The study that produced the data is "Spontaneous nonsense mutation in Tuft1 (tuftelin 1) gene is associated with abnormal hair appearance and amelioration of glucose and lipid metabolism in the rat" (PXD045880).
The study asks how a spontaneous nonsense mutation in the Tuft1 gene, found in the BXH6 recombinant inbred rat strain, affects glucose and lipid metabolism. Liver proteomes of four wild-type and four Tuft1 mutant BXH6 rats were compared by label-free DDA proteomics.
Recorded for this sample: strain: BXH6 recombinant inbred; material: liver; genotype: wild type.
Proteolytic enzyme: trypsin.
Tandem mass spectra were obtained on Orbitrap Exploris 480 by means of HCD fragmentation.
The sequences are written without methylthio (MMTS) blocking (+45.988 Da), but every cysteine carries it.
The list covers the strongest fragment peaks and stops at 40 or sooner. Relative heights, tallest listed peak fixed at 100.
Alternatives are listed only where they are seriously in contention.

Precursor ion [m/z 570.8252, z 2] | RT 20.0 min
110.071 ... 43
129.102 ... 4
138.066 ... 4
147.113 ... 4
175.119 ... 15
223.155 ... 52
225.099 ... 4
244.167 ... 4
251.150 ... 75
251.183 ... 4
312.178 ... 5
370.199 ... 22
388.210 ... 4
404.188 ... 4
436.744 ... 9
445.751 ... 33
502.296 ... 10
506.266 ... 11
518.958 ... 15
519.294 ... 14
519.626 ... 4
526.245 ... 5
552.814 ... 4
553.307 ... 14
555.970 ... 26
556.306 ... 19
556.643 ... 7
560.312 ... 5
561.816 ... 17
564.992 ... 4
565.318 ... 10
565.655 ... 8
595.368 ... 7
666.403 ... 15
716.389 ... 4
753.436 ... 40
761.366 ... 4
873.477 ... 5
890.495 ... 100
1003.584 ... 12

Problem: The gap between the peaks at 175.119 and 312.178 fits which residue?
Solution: That is a gap of 137.059, so it matches histidine (H) (residue mass 137.059).

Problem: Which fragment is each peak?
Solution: y1 (175.119) | y2 (312.178) | y5 (595.368) | y6 (666.403) | y7 (753.436) | y8 (890.495) | y8(2+) (445.751) | y9 (1003.584) | y9(2+) (502.296) | b2 (251.150) | b3 (388.210) | b7 (716.389) | y8-NH3 (873.477) | y8-H2O(2+) (436.744) | b3-H2O (370.199) | a2 (223.155) | prec-H2O(2+) (561.816) | int HS (225.099) | immonium H (110.071)

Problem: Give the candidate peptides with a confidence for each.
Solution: HLHSAGIIHR
Match confidence: 0.99

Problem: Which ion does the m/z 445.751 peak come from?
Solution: The peak at m/z 445.751 is assigned to y8(2+), which represents the last 8 residues (HSAGIIHR), charge 2+.

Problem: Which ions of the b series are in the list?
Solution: b2, b3 and b7.